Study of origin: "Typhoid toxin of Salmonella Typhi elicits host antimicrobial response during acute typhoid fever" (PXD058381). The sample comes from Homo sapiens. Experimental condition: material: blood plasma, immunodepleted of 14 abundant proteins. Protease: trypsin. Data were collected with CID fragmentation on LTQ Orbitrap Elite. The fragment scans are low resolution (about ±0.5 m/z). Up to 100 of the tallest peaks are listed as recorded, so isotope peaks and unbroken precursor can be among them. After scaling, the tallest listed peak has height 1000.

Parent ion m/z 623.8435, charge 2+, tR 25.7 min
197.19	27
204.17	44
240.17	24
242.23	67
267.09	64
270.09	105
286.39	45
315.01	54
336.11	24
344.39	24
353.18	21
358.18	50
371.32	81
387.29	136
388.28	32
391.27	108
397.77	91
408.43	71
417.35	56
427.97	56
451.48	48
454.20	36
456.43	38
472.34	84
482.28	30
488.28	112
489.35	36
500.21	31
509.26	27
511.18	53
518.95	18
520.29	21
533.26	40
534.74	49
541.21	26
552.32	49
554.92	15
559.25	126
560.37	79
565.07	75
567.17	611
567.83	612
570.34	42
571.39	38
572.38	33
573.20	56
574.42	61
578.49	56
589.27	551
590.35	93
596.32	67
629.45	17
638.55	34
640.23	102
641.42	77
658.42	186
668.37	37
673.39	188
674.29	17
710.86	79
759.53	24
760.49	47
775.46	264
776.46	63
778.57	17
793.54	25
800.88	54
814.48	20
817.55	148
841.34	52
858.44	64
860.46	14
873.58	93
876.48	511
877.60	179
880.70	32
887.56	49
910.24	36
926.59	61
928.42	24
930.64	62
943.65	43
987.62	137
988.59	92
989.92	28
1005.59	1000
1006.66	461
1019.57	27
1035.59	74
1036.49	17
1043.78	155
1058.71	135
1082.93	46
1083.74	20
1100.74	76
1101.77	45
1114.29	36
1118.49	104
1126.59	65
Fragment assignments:
mz,ion
204.17,y2
417.35,y4
488.28,y5
589.27,y6
775.46,y7
876.48,y8
1005.59,y9
567.17,y10++
242.23,b2
371.32,b3
472.34,b4
658.42,b5
759.53,b6
1100.74,b10
987.62,y9-H2O
353.18,b3-H2O
926.59,b8-H2O
489.35,y5 isotope
590.35,y6 isotope
776.46,y7 isotope
877.60,y8 isotope
988.59,y9-H2O isotope
1006.66,y9 isotope
1101.77,b10 isotope
What it could be:
  LKETWTANVGK | 99%
Modified residues: none
Molecular formula: C56H91N15O17
Monoisotopic mass: 1245.6717 Da
Precursor error: +0.6 ppm
Intensity explained: 51%
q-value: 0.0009
Organism: Homo sapiens
Observed mass: 1245.672 Da
Specificity: one end was not made by the enzyme
Residues the ladder does not order: N8-V9